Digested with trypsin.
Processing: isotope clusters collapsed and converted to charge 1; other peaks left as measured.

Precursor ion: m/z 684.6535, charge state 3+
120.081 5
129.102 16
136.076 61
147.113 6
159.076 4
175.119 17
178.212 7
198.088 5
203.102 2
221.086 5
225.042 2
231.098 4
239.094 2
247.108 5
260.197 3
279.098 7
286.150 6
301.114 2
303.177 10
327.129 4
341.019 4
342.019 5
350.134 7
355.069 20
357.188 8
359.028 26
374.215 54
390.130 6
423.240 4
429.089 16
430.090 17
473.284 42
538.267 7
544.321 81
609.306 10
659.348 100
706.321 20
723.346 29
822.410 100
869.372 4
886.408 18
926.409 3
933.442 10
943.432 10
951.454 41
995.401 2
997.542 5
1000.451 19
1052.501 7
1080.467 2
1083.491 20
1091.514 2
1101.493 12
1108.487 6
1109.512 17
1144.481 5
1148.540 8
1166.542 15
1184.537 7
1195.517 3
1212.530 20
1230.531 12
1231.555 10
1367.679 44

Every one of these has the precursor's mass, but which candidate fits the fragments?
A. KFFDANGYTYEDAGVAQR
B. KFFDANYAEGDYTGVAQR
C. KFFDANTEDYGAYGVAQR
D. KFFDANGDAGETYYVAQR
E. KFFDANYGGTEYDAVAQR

KFFDANYGGTEYDAVAQR, candidate E. Ion types: b and y; matched: 10 for A, 10 for B, 8 for C, 8 for D and 18 for E.

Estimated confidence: 99%
Fragment annotation: 120.081 = imm F; 136.076 = imm Y; 159.076 = int GT; 175.119 = y1; 203.102 = int TE-CO; 231.098 = int TE; 279.098 = int YD; 286.150 = y2-NH3; 301.114 = int DAN; 303.177 = y2; 350.134 = int YDA; 357.188 = y3-NH3; 374.215 = y3; 423.240 = b3; 473.284 = y4; 538.267 = b4; 544.321 = y5; 609.306 = b5; 659.348 = y6; 706.321 = b6-NH3; 723.346 = b6; 822.410 = y7; 886.408 = b7; 926.409 = b8-NH3; 933.442 = y8-H2O; 943.432 = b8; 951.454 = y8; 1000.451 = b9; 1052.501 = y9; 1083.491 = b10-H2O; 1091.514 = y10-H2O; 1101.493 = b10; 1148.540 = y11-H2O; 1166.542 = y11; 1212.530 = b11-H2O